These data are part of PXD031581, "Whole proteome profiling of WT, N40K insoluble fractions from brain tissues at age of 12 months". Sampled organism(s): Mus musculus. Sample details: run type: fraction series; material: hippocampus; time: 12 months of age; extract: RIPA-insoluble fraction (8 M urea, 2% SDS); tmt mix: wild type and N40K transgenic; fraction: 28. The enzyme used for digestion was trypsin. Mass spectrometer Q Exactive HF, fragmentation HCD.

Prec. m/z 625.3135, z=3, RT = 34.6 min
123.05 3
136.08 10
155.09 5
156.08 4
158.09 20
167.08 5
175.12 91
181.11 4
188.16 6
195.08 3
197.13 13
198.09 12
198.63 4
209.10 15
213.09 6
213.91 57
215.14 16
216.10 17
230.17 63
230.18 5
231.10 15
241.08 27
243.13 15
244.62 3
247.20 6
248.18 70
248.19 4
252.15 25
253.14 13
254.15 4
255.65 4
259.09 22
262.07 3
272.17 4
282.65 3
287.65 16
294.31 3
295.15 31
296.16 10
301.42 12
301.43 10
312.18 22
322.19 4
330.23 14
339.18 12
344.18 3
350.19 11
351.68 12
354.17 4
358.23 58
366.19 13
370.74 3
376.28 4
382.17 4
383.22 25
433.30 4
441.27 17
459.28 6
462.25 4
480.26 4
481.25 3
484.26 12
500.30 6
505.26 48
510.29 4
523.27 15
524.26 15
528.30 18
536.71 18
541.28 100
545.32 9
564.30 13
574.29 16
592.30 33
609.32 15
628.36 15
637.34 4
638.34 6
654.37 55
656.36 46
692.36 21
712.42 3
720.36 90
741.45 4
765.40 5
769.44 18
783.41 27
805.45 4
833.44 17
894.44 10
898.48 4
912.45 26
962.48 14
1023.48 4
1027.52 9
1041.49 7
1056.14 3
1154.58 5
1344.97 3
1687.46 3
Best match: (tmt)-QM(ox)SQLEEELGTAHR
Assignment confidence: 0.99
Modified residues: a TMT 6/10/11-plex tag on the N-terminus and oxidation on M2
Chemical formula: C74[13C]4H129N22[15N]O28S
Monoisotopic mass: 1872.9203 Da
Precursor mass error: -0.9 ppm
Matched intensity: 70%
Backbone bonds with an ion: 13 of 13
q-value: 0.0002
Order taken from the database: none
Fragment ions: 158.09 is y1-NH3, 175.12 is y1, 181.11 is AH-CO internal, 198.09 is SQ-H2O internal, 209.10 is AH internal, 215.14 is LE-CO internal, 216.10 is SQ internal, 230.17 is intact tag, 231.10 is EE-CO internal, 241.08 is EE-H2O internal, 243.13 is LE internal, 259.09 is EE internal, 295.15 is y2-NH3, 312.18 is y2, 330.23 is a1, 358.23 is b1, 366.19 is y3-NH3, 383.22 is y3, 441.27 is b2-CH4SO, 484.26 is y4, 505.26 is b2, 523.27 is y5-H2O, 524.26 is y5-NH3, 528.30 is b3-CH4SO, 541.28 is y5, 564.30 is a3, 574.29 is b3-H2O, 592.30 is b3, 637.34 is y6-NH3, 654.37 is y6, 656.36 is b4-CH4SO, 692.36 is a4, 720.36 is b4, 765.40 is y7-H2O, 769.44 is b5-CH4SO, 783.41 is y7, 805.45 is a5, 833.44 is b5, 894.44 is y8-H2O, 898.48 is b6-CH4SO, 912.45 is y8, 962.48 is b6, 1023.48 is y9-H2O, 1027.52 is b7-CH4SO, 1041.49 is y9, 1154.58 is y10